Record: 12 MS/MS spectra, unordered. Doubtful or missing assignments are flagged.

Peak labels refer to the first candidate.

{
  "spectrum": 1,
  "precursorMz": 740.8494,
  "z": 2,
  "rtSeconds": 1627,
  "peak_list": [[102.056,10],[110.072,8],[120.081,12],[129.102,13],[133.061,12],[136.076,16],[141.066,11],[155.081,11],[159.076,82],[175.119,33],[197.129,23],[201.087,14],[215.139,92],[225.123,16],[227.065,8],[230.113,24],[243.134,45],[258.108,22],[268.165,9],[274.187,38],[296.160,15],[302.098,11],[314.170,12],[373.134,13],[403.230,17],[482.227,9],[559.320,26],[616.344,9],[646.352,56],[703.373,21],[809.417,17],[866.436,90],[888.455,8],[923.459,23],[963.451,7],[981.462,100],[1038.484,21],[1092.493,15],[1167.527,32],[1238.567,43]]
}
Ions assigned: 175.119 (y1); 274.187 (y2); 403.230 (y3); 559.320 (y5); 646.352 (y6); 809.417 (y7); 866.436 (y8); 981.462 (y9); 1167.527 (y10); 1238.567 (y11); 243.134 (b2); 314.170 (b3); 963.451 (y9-H2O); 225.123 (b2-H2O); 296.160 (b3-H2O); 482.227 (b4-H2O); 102.056 (a1); 215.139 (a2); 230.113 (internal AE[Carbamidomethyl]-CO); 258.108 (internal AE[Carbamidomethyl]); 302.098 (internal E[Carbamidomethyl]D); 373.134 (internal AE[Carbamidomethyl]D); 136.076 (imm Y)
Ranked matches:
1. ELAE[Carbamidomethyl]DGYSGVEVR (likely, 75%)
2. something unlisted (unlikely, 25%)

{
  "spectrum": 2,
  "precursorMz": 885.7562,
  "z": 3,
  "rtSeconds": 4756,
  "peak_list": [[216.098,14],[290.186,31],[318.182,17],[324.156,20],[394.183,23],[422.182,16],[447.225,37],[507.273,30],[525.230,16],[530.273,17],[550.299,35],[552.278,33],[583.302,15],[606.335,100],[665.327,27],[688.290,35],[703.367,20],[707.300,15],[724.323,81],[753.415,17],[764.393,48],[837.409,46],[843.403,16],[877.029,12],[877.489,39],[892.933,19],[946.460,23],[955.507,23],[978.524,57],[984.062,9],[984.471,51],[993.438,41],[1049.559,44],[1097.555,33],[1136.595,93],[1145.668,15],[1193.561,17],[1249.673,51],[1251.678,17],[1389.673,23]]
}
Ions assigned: 552.278 (y4); 837.409 (y7); 984.471 (y8); 1097.555 (y9); 892.933 (y15(2+)); 318.182 (b2); 447.225 (b3); 724.323 (b6); 707.300 (y6-NH3); 290.186 (a2); 324.156 (internal PPE); 525.230 (internal PPESN); 688.290 (internal PPESNY)
Ranked matches:
1. [Carbamidomethyl]-LFEYGGFPPESNYLFLGDYVDR (possible, 40%)
2. something unlisted (possible, 60%)

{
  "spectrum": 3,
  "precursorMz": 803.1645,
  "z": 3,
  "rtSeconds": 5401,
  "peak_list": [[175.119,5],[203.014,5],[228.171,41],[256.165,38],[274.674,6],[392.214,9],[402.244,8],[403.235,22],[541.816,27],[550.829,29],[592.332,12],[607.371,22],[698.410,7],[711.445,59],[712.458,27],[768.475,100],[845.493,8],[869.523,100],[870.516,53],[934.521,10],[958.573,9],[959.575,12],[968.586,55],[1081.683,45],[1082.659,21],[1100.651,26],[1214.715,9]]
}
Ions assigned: 175.119 (y1); 402.244 (y3); 711.445 (y6); 768.475 (y7); 869.523 (y8); 968.586 (y9); 1081.683 (y10); 256.165 (b2); 403.235 (b3); 1100.651 (b10); 550.829 (b10(2+)); 607.371 (b11(2+)); 541.816 (b10-H2O(2+)); 228.171 (a2)
Ranked matches:
1. [Carbamidomethyl]-VVFLKQLASGLLLVTGPLVLNR (likely, 70%)
2. something unlisted (unlikely, 30%)

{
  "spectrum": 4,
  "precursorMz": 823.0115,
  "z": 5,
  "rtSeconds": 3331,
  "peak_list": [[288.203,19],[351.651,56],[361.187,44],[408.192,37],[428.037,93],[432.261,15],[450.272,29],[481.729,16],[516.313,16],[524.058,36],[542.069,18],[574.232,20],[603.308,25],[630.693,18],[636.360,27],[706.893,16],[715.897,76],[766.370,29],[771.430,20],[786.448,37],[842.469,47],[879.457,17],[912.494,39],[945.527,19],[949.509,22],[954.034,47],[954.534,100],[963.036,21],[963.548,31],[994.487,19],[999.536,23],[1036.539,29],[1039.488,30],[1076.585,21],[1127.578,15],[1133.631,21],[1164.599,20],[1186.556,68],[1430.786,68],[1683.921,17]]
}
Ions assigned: 288.203 (y2); 516.313 (y4); 786.448 (y7); 949.509 (y8); 1036.539 (y9); 1164.599 (y10); 574.232 (b5); 351.651 (b6(2+)); 408.192 (b7(2+)); 481.729 (b8(2+)); 766.370 (b20(3+))
Ranked matches:
1. HPDSHQLFIGNLPH[Oxidation]EVDKSELKDFFQSYGNVVELR (unlikely, 30%)
2. HPDSHQLFIGNLP[Oxidation]HEVDKSELKDFFQSYGNVVELR (unlikely, 5%)
3. something unlisted (likely, 65%)
Localization is not certain.

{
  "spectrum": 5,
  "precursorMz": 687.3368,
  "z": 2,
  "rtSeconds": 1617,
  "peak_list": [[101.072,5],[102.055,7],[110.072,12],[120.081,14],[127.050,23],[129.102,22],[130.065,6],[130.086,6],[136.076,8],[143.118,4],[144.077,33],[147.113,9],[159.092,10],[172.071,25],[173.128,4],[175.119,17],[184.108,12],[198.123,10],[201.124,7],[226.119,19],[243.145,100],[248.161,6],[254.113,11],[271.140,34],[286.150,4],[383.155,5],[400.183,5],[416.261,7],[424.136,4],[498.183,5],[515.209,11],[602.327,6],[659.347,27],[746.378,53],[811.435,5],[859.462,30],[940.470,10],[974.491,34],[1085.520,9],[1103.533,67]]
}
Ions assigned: 175.119 (y1); 416.261 (y3); 602.327 (y5); 659.347 (y6); 746.378 (y7); 859.462 (y8); 974.491 (y9); 1103.533 (y10); 172.071 (b1); 271.140 (b2); 400.183 (b3); 515.209 (b4); 286.150 (y2-NH3); 1085.520 (y10-H2O); 254.113 (b2-NH3); 383.155 (b3-NH3); 498.183 (b4-NH3); 144.077 (a1); 243.145 (a2); 173.128 (internal LS-CO); 201.124 (internal LS); 101.072 (imm Q); 102.055 (imm E)
Ranked matches:
1. [Carbamidomethyl]-NVEDLSGGELQR (likely, 65%)
2. something unlisted (unlikely, 35%)

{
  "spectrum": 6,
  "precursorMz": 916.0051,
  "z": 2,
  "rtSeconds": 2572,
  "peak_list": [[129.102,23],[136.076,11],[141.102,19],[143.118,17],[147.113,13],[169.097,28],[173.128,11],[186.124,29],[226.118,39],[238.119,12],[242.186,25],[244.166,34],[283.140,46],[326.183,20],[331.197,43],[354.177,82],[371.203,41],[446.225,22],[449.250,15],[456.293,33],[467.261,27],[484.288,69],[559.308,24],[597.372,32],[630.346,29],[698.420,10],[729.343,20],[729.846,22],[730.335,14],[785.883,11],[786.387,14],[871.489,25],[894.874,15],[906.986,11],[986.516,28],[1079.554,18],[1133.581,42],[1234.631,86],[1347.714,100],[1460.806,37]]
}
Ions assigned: 147.113 (y1); 244.166 (y2); 331.197 (y3); 446.225 (y4); 559.308 (y5); 630.346 (y6); 871.489 (y8); 986.516 (y9); 1133.581 (y10); 1234.631 (y11); 1347.714 (y12); 1460.806 (y13); 371.203 (b4); 484.288 (b5); 597.372 (b6); 698.420 (b7); 129.102 (y1-H2O); 354.177 (b4-NH3); 467.261 (b5-NH3); 456.293 (a5); 186.124 (internal GK); 242.186 (internal KI)
Ranked matches:
1. [Carbamidomethyl]-AGGKILTFDQLALDSPK (likely, 65%)
2. AGGK[Carbamidomethyl]ILTFDQLALDSPK (unlikely, 10%)
3. something unlisted (unlikely, 25%)
Localization is not certain.

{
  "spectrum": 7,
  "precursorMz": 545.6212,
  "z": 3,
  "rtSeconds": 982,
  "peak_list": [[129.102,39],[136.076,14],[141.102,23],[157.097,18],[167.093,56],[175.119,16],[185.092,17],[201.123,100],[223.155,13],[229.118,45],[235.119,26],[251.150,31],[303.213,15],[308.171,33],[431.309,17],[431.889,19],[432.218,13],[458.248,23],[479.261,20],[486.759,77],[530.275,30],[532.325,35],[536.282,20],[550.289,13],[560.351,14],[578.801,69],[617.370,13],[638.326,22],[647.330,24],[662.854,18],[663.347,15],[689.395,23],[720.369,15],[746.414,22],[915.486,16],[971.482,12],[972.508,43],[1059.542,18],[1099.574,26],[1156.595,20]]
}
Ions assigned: 303.213 (y2); 431.309 (y3); 560.351 (y4); 746.414 (y5); 972.508 (y7); 486.759 (y7(2+)); 1059.542 (y8); 530.275 (y8(2+)); 1156.595 (y9); 578.801 (y9(2+)); 647.330 (y10(2+)); 431.889 (y10(3+)); 229.118 (b2); 479.261 (b4); 663.347 (b6); 129.102 (y1-H2O); 638.326 (y10-H2O(2+)); 201.123 (a2); 157.097 (internal PS-CO); 185.092 (internal PS); 223.155 (internal LH-CO); 235.119 (internal HP); 251.150 (internal LH)
Ranked matches:
1. DLLHPSPEE[Carbamidomethyl]EKRK (unlikely, 25%)
2. DLLHPSPE[Carbamidomethyl]EEKRK (unlikely, 25%)
3. DLLHPSPEEE[Carbamidomethyl]KRK (unlikely, 15%)
4. something unlisted (unlikely, 35%)
Localization is not certain.

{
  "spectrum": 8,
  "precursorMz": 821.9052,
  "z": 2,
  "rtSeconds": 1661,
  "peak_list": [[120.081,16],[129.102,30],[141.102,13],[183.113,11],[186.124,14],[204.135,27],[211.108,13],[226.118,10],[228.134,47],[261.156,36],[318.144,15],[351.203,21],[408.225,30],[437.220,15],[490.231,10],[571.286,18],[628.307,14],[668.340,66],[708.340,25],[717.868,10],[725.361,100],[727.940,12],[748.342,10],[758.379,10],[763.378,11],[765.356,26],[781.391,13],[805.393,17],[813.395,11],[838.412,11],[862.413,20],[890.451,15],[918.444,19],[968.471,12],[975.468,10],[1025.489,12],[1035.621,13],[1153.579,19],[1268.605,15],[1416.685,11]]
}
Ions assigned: -
Ranked matches: no peptide assigned

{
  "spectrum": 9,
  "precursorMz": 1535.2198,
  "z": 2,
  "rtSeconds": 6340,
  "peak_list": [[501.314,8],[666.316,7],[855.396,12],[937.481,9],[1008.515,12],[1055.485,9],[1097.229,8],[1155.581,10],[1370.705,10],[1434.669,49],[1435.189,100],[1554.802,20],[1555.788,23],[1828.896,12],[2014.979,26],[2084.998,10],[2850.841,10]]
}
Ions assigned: 501.314 (y4); 937.481 (y8); 1008.515 (y9); 1155.581 (y10); 1555.788 (y14); 1828.896 (y17); 2014.979 (y18); 1435.189 (y26(2+)); 1055.485 (b10)
Ranked matches:
1. AEPPQC[Carbamidomethyl]TSLAWSADGQ[Deamidated]TLFAGYTDNLVR (possible, 50%)
2. something unlisted (possible, 50%)

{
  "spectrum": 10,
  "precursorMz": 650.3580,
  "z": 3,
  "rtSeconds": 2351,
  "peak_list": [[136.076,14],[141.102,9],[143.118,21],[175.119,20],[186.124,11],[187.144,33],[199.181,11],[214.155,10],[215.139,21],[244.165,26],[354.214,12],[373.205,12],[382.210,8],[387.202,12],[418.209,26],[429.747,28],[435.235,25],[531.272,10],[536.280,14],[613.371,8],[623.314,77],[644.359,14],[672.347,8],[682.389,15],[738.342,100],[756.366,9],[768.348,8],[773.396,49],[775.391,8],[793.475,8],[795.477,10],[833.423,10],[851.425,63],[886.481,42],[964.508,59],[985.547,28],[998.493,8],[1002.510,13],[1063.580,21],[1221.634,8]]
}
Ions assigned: 175.119 (y1); 435.235 (y3); 536.280 (y4); 623.314 (y5); 738.342 (y6); 851.425 (y7); 964.508 (y8); 1063.580 (y9); 215.139 (b2); 613.371 (b5); 773.396 (b6); 387.202 (b6(2+)); 886.481 (b7); 985.547 (b8); 418.209 (y3-NH3); 833.423 (y7-H2O); 756.366 (b6-NH3); 187.144 (a2); 136.076 (imm Y)
Ranked matches:
1. TLVK[Carbamidomethyl]NC[Carbamidomethyl]IVLIDSTPYR (likely, 70%)
2. something unlisted (unlikely, 30%)

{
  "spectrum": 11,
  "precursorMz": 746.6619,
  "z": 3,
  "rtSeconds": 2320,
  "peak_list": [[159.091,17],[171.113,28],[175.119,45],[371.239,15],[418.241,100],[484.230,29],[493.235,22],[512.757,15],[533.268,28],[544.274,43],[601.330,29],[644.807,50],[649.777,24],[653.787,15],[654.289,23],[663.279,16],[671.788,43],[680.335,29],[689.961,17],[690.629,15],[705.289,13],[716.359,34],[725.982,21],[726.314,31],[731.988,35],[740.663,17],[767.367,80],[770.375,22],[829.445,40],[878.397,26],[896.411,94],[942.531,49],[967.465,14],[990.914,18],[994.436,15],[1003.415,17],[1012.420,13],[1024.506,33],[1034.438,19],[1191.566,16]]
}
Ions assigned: 175.119 (y1); 418.241 (y4); 533.268 (y5); 680.335 (y6); 767.367 (y7); 896.411 (y8); 1024.506 (y9); 512.757 (y9(2+)); 990.914 (y17(2+)); 1034.438 (y18(2+)); 689.961 (y18(3+)); 171.113 (b2); 671.788 (b12(2+)); 878.397 (y8-H2O); 663.279 (b12-NH3(2+)); 740.663 (precursor-H2O(3+))
Ranked matches:
1. GLSEDTTEETLKESFDGSVR + a calcium ion in place of two protons (+37.947 Da) (site open) (possible, 40%)
2. something unlisted (possible, 60%)

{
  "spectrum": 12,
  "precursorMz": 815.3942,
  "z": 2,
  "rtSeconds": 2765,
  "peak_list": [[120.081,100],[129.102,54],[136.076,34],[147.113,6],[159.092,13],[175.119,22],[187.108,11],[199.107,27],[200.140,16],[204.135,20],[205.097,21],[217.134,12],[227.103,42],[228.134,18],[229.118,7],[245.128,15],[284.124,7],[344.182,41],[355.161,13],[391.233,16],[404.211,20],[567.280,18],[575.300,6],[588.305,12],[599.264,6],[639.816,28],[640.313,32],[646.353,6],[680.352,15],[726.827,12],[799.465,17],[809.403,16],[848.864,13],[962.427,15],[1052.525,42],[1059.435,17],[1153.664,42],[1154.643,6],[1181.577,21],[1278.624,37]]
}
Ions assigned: 147.113 (y1); 404.211 (y3); 567.280 (y4); 680.352 (y5); 809.403 (y6); 1052.525 (y9); 1181.577 (y10); 1278.624 (y11); 639.816 (y11(2+)); 205.097 (b2); 129.102 (y1-H2O); 187.108 (internal SV); 199.107 (internal PE-CO); 217.134 (internal FP-CO); 227.103 (internal PE); 229.118 (internal VE); 245.128 (internal FP); 284.124 (internal PEG); 599.264 (internal PEGSVE); 120.081 (imm F); 136.076 (imm Y); 640.313 (y11(2+) isotope)
Ranked matches:
1. FGFPEGSVELYAE[Carbamidomethyl]K (possible, 50%)
2. FGFPEGSVELYAEK[Carbamidomethyl] (unlikely, 25%)
3. something unlisted (unlikely, 25%)
Localization is not certain.

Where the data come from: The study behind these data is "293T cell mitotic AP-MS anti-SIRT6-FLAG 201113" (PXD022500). organism=Homo sapiens. The study asks how SIRT6 and the anaphase-promoting complex (APC/C) regulate each other during mitosis. HEK293T cells stably expressing FLAG-tagged SIRT6 or an empty vector were arrested in mitosis with paclitaxel, and anti-FLAG immunoprecipitates were analysed by affinity purification mass spectrometry to find SIRT6 interaction partners. Recorded for this sample: strain: HEK293T; material: cells; treatment: paclitaxel (mitotic arrest); time: mitosis; medium: DMEM with 10% fetal bovine serum; extract: anti-FLAG immunoprecipitation, in-gel digest. The sample was digested using trypsin. MS2 spectra: HCD, acquired on Q Exactive HF.